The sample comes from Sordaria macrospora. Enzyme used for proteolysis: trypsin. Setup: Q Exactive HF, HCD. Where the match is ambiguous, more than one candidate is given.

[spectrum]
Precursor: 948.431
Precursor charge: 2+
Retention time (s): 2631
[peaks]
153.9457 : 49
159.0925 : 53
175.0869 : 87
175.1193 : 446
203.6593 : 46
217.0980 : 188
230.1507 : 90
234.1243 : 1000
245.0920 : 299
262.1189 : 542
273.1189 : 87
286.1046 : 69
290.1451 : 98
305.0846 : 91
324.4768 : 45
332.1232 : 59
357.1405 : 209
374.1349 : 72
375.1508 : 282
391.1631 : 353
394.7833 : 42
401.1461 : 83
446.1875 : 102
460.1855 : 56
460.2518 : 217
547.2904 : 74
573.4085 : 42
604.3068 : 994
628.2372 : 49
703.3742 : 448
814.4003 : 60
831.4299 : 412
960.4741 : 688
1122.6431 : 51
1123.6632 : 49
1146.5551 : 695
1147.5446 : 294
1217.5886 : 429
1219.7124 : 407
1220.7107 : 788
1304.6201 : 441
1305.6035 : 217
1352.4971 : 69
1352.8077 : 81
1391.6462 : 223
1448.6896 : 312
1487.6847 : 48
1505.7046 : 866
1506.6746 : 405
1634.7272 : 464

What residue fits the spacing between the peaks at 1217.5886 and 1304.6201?
Spacing 87.0315 -> serine (S), residue mass 87.0320.

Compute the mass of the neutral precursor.
Neutral mass: 1894.847 Da; formula: (m/z − 1.00728) × 2.

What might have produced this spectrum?
NFEGGSSAWEQVGSGIDR
Probability: 0.99

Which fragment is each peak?
y1 (175.1193), y2 (290.1451), y4 (460.2518), y5 (547.2904), y6 (604.3068), y7 (703.3742), y8 (831.4299), y9 (960.4741), y10 (1146.5551), y11 (1217.5886), y12 (1304.6201), y13 (1391.6462), y14 (1448.6896), y15 (1505.7046), y16 (1634.7272), b2 (262.1189), b3 (391.1631), y2-NH3 (273.1189), y8-NH3 (814.4003), y15-H2O (1487.6847), b2-NH3 (245.0920), b3-NH3 (374.1349), a2 (234.1243), Imm-W (159.0925)

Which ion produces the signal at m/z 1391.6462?
Identity of m/z 1391.6462: y13 - the last 13 residues (SSAWEQVGSGIDR), charge 1+.

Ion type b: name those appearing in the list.
b2 and b3.

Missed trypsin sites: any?
Zero.